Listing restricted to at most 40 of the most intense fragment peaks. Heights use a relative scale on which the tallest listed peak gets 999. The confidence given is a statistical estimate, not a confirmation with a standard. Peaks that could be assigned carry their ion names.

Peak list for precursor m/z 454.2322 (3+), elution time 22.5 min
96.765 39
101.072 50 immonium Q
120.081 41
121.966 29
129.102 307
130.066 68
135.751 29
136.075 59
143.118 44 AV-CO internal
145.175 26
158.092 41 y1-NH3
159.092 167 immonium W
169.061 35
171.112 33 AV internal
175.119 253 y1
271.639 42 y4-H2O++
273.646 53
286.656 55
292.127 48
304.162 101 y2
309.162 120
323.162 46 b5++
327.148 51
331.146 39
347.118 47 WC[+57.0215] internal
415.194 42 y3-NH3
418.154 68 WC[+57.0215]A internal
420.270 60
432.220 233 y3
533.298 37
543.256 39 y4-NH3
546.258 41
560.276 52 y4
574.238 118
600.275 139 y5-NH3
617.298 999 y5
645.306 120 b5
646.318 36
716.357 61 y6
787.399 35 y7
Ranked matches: {"VKWC[+57.0215]AVGQQER": "98%"}
PTMs: carbamidomethylation on C4 | Formula: C58H93N19O17S | Calculated monoisotopic mass: 1359.6718 Da | Error: +2.2 ppm | Intensity explained: 67% | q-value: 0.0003

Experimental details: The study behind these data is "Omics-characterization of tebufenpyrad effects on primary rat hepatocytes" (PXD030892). Sample: Rattus norvegicus. Proteins were digested with trypsin. Data were collected on Q Exactive.